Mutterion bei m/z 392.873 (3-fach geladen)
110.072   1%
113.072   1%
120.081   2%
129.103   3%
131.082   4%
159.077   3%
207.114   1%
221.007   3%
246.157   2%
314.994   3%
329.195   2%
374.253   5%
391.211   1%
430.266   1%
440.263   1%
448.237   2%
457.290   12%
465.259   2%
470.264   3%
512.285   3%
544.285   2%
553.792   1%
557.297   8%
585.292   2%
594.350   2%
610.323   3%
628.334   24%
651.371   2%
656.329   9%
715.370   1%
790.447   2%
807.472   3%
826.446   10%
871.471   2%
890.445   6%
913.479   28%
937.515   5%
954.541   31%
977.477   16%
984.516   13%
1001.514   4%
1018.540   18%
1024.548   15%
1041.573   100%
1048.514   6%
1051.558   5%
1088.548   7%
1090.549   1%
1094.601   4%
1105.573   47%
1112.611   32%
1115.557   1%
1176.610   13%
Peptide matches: {"ASFRGHM(ox)ARK": 0.99}
Share of listed intensity explained: 62%
Backbone bonds with an ion: 6 of 9
Protein match: Neurogranin (NRGN, Q92686)
Protein's organism: Homo sapiens
Residues whose order the peaks leave open: G5-H6, A8-K10
Ion assignments: 374.253 y3, 715.370 y6, 871.471 y7, 1018.540 y8, 1105.573 y9, 159.077 b2, 656.329 b6, 129.103 y1-H2O, 457.290 y4-CH4SO, 594.350 y5-CH4SO, 651.371 y6-CH4SO, 807.472 y7-CH4SO, 954.541 y8-CH4SO, 1001.514 y8-NH3, 1041.573 y9-CH4SO, 1088.548 y9-NH3, 544.285 y9-H2O 2+, 131.082 a2, 628.334 a6, 1176.610 precursor, 391.211 internal SFR, 110.072 imm. H, 120.081 imm. F

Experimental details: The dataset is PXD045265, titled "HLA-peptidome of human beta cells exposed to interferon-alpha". Species of origin: Homo sapiens. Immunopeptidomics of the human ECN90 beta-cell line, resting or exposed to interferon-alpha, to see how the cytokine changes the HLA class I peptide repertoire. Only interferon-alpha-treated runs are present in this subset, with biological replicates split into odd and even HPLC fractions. Sample conditions: strain: ECN90 beta-cell line; material: pancreatic beta cells; treatment: interferon-alpha; fraction: even HPLC fractions pool. These are peptides measured without any protease digest. Measurements were performed with Q Exactive HF as the instrument.